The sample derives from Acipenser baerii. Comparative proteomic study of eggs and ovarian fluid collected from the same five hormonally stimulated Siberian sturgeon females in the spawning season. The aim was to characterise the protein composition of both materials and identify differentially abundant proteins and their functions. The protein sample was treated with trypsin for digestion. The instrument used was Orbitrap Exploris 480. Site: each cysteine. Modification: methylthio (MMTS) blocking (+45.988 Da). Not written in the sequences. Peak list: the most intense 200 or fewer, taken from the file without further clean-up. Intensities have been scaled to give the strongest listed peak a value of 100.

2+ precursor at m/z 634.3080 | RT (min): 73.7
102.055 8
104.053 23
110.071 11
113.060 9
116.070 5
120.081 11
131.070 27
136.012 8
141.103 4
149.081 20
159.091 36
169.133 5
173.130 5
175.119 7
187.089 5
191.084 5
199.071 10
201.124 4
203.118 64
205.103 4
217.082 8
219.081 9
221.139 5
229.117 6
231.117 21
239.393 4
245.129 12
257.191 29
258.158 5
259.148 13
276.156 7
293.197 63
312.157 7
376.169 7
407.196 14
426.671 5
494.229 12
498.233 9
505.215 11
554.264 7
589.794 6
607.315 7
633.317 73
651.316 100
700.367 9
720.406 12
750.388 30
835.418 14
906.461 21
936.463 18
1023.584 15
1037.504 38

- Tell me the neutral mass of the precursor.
  Multiplying (m/z − 1.00728) by 2 gives a neutral mass of 1266.601 Da.

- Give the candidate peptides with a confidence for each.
  MVMADLLSEMK - 0.98

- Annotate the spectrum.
  407.196 (y_3), 494.229 (y_4), 607.315 (y_5), 720.406 (y_6), 835.418 (y_7), 906.461 (y_8), 1037.504 (y_9), 231.117 (b_2), 203.118 (a_2), 102.055 (immonium E), 104.053 (immonium M)

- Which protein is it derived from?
  Aminopeptidase W07G4.4 (lap-2, A0AAD8CPG9, Acipenser oxyrinchus), residues 351 to 361.